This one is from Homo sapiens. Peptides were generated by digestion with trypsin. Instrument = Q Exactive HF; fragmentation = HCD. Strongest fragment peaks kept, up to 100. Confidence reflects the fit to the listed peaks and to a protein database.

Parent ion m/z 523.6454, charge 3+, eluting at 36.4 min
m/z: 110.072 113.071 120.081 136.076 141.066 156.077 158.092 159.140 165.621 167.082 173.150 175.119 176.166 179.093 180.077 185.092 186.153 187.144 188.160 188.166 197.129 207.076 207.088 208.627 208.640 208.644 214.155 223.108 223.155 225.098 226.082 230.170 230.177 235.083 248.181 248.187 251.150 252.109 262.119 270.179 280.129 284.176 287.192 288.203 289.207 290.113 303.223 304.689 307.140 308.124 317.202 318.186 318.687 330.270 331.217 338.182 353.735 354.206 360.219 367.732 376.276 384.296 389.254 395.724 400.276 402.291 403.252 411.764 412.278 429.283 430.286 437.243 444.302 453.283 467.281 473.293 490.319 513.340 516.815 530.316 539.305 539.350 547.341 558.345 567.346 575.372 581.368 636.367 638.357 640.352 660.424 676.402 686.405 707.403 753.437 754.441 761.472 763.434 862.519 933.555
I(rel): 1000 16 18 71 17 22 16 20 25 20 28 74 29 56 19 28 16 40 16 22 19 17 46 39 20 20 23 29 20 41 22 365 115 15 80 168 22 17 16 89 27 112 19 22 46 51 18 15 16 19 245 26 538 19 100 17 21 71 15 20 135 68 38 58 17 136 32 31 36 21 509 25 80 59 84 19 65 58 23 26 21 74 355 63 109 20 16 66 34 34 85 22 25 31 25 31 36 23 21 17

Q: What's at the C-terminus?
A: Residue: lysine (K).

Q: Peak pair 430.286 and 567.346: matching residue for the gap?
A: The distance between the peaks is 137.060, which fits the residue mass of histidine (H), 137.059.

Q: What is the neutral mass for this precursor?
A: Neutral mass = 3 × (m/z − 1.00728) = 1567.914 Da.

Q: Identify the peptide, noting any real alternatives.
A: (+229.16)-SLHS(-18.01)ATTIGNK(+229.16) [90%]

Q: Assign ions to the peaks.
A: y1+ 376.276 | y2+ 490.319 | y3+ 547.341 | y4+ 660.424 | y5+ 761.472 | y6+ 862.519 | y7+ 933.555 | y7++ 467.281 | b1+ 317.202 | b2+ 430.286 | b3+ 567.346 | b3++ 284.176 | b4+ 636.367 | b4++ 318.687 | b5+ 707.403 | b5++ 354.206 | y2-NH3+ 473.293 | y3-NH3+ 530.316 | b2-H2O+ 412.278 | b6-H2O++ 395.724 | a1+ 289.207 | a2+ 402.291 | a3+ 539.350 | internal S(-18.01)A-CO 113.071 | internal S(-18.01)A 141.066 | internal HS(-18.01)-CO 179.093 | internal HS(-18.01) 207.088 | internal LH-CO 223.155 | internal LH 251.150 | immonium H 110.072 | cleaved tag 230.170